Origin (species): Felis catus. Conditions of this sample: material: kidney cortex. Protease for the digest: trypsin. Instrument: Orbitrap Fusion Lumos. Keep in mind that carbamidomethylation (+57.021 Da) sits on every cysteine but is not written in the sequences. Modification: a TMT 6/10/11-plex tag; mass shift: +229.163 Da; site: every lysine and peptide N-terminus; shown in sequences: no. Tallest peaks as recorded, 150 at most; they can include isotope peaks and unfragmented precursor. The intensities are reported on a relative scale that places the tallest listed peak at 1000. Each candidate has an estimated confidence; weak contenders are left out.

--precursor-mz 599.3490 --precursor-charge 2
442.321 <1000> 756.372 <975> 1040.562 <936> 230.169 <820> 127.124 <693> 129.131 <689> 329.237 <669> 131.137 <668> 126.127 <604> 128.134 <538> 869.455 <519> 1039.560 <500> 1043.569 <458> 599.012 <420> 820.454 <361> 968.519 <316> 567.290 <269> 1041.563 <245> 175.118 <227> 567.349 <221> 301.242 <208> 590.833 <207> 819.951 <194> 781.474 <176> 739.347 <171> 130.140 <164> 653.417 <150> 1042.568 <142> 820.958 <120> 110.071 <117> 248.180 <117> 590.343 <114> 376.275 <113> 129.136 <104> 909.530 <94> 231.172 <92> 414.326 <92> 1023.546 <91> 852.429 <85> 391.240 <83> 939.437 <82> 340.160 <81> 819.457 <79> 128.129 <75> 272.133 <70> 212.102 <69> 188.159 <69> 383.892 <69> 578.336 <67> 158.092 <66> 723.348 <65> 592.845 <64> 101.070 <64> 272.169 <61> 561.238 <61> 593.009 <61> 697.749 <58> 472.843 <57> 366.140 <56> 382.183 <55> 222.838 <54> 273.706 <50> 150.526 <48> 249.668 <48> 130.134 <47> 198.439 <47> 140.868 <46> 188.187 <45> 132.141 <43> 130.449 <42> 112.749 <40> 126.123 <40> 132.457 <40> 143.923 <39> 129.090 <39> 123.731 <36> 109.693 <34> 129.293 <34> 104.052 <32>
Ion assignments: 101.07 = imm Q, 126.12 = tag reporter, 126.13 = tag reporter, 127.12 = tag reporter, 128.13 = tag reporter, 128.13 = tag reporter, 129.13 = tag reporter, 129.14 = tag reporter, 130.13 = tag reporter, 130.14 = tag reporter, 131.14 = tag reporter, 132.14 = tag reporter iso1, 158.09 = y1-NH3, 175.12 = y1, 212.10 = int PN, 230.17 = tag ion, 231.17 = tag ion iso1, 272.13 = y2-NH3, 301.24 = a1, 329.24 = b1, 340.16 = int PNQ, 414.33 = a2, 442.32 = b2, 590.34 = parent-H2O(2+), 590.83 = parent-NH3(2+), 653.42 = b4, 739.35 = y6-NH3, 756.37 = y6, 781.47 = b5, 852.43 = y7-NH3, 869.46 = y7, 909.53 = b6
Peptide: VIPNQQNR [confident]
Elemental formula: C48[13C]4H89N16[15N]O15 | Theoretical neutral mass: 1196.6829 Da | Mass error: +0.5 ppm | Bonds covered: 6 of 7 | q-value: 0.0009 | Source protein: 55 kDa erythrocyte membrane protein (MPP1, A0ABI7VTB0) | Location: 148-155 | Species: Felis catus | Order taken from the database: P3-N4